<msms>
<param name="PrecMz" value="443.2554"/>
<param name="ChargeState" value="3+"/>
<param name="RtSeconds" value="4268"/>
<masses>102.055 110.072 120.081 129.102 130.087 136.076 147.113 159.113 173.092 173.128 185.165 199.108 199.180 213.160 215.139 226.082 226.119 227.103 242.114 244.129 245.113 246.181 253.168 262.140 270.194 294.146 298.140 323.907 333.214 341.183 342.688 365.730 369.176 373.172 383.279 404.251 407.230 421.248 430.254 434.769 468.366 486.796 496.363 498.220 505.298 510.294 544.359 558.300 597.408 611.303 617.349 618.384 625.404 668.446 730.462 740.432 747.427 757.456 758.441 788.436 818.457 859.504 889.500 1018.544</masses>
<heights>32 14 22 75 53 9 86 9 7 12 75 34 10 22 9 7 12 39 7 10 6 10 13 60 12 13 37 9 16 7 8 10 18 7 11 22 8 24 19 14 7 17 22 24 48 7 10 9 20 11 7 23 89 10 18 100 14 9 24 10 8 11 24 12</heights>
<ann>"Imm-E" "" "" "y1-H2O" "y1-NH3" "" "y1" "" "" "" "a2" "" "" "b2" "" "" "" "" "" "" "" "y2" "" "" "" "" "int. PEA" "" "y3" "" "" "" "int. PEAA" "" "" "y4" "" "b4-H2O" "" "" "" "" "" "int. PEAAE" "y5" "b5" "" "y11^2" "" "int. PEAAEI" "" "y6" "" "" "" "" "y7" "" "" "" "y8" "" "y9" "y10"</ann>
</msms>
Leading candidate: LVPEAAEITASVK
ID confidence: very strong
Precursor error: +3.7 ppm | Explained intensity: 46% | Cleavages seen: 11 of 12 | From protein: Protein RUFY3 (Rufy3, Q9D394) | Precursor neutral mass: 1326.744 Da | Stretches of unproven order: L1-V2

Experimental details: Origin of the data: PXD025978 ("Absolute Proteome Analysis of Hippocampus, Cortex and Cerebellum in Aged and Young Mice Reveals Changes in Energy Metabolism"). Taxon: Mus musculus. Sample conditions: strain: C57BL/10J; extract: SDS lysate, MED FASP LysC and trypsin digest. Enzymatic digestion was performed using trypsin. Which instrument and fragmentation? Q Exactive HF and HCD.